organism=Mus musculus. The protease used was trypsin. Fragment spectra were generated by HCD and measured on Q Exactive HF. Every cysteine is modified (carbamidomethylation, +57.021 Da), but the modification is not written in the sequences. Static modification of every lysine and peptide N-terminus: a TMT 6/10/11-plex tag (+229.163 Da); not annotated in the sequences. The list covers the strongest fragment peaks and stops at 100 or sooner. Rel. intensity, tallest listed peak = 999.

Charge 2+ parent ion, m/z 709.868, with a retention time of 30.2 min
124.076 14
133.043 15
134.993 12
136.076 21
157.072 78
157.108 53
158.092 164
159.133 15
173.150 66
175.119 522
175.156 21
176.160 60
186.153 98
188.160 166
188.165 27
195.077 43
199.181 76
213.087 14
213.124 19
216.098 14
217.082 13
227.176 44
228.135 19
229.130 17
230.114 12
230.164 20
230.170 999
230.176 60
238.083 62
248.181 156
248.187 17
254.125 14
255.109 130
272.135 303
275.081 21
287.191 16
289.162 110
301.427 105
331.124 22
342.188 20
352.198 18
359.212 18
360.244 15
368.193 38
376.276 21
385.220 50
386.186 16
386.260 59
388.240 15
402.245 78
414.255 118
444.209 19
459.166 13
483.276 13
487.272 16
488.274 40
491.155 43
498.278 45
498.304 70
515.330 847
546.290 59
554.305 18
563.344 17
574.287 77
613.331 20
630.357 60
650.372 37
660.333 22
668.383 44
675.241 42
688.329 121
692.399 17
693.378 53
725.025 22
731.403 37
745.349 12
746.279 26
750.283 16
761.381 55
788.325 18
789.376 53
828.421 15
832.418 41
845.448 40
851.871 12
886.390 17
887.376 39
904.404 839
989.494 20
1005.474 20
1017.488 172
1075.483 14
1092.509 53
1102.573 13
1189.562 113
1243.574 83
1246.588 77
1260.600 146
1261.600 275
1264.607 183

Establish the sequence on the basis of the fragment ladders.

The precursor appears at m/z 709.868 with charge 2+; its neutral mass is 1417.721 Da.

Beginning at water plus a proton (19.018), read the y ions from the C-terminus:
y1 175.119: +156.101 = R
y2 289.162: +114.043 = N
y3 402.245: +113.083 = L/I
y4 515.330: +113.085 = L/I
y5 630.357: +115.027 = D
y6 731.403: +101.046 = T
y7 845.448: +114.045 = N
y8 1005.474: +160.026 = C(+57.02)
y9 1092.509: +87.035 = S
From the final y ion to the full peptide (MH+): 326.22 = P with the terminal +229.16

The b-ion series, read from the N-terminus, with a start of 1.007 (one proton):
b2 414.255: +413.248 = perhaps P + S, after taking off the terminal +229.16 (order unknown)
b3 574.287: +160.032 = C(+57.02)
b4 688.329: +114.042 = N
b5 789.376: +101.047 = T
b6 904.404: +115.028 = D
b7 1017.488: +113.084 = L/I
Gap from the last b ion to MH+ - H2O: 383.23 = a gap (residues unknown)

PSCNTDLINR matches; calculated mass 1417.719 Da. Telling L from I takes more than these masses.

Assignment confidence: firm, 99%
Fragment assignments:
- 230.170: whole tag
- 515.330: y4
- 904.404: b6
- 175.119: y1
- 272.135: y2-NH3
- 1017.488: b7
- 158.092: y1-NH3
- 688.329: b4
- 414.255: b2
- 289.162: y2
- 402.245: y3
- 574.287: b3
- 199.181: internal LI-CO
- 498.304: y4-NH3
- 630.357: y5
- 386.260: a2
- 546.290: a3
- 761.381: a5
- 789.376: b5
- 1092.509: y9
- 157.108: y1-H2O
- 385.220: y3-NH3
- 227.176: internal LI
- 491.155: internal CNTD
- 845.448: y7
- 887.376: b6-NH3
- 731.403: y6
- 660.333: a4
- 331.124: internal NTD
- 275.081: internal CN
- 1005.474: y8
- 989.494: a7
- 613.331: y5-NH3
- 444.209: internal NTDL
- 228.135: internal IN
- 886.390: b6-H2O
- 133.043: immonium C(cam)
- 828.421: y7-NH3
- 1075.483: y9-NH3
- 216.098: internal NT
- 217.082: internal TD